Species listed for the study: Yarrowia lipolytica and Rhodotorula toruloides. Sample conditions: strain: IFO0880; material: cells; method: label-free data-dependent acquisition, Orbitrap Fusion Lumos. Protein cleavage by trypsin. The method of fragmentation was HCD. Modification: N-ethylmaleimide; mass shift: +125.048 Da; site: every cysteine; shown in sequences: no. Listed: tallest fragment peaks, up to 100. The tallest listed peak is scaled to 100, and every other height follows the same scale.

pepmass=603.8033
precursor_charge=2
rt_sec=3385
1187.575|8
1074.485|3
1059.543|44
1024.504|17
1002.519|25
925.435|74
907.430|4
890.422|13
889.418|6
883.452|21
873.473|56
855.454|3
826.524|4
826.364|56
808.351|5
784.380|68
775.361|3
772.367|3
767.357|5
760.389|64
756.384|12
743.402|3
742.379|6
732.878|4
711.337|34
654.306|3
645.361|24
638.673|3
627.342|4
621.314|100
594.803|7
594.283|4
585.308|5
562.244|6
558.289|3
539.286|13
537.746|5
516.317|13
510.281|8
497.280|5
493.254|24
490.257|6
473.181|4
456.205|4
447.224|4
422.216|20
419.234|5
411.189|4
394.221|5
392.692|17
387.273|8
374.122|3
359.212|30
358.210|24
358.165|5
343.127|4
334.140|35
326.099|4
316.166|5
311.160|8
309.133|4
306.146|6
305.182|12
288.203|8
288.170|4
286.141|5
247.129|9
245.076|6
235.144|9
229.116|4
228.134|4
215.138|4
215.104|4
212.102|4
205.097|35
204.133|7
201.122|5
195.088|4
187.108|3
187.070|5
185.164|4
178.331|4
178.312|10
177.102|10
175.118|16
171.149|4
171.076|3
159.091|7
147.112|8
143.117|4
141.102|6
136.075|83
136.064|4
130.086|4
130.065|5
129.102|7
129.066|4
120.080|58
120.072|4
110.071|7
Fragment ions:
* 120.080 = F immonium
* 175.118 = y1
* 177.102 = a2
* 205.097 = b2
* 288.203 = y2
* 306.146 = a3
* 334.140 = b3
* 358.165 = int(ELD)
* 374.122 = int(DEE)
* 387.273 = y3
* 419.234 = a4
* 447.224 = b4
* 493.254 = y8-NH3^2+
* 516.317 = y4
* 562.244 = b5
* 594.803 = precursor-H2O^2+
* 627.342 = y5-H2O
* 645.361 = y5
* 742.379 = y6-H2O
* 760.389 = y6
* 855.454 = y7-H2O
* 873.473 = y7
* 1002.519 = y8
* 1059.543 = y9
Candidates:
  FGELDEEVIR - confident
Monoisotopic mass: 1205.5928 Da
Mass error: -0.6 ppm
Explained intensity: 34%
Measured neutral mass: 1205.592 Da
Residues whose order the peaks leave open: none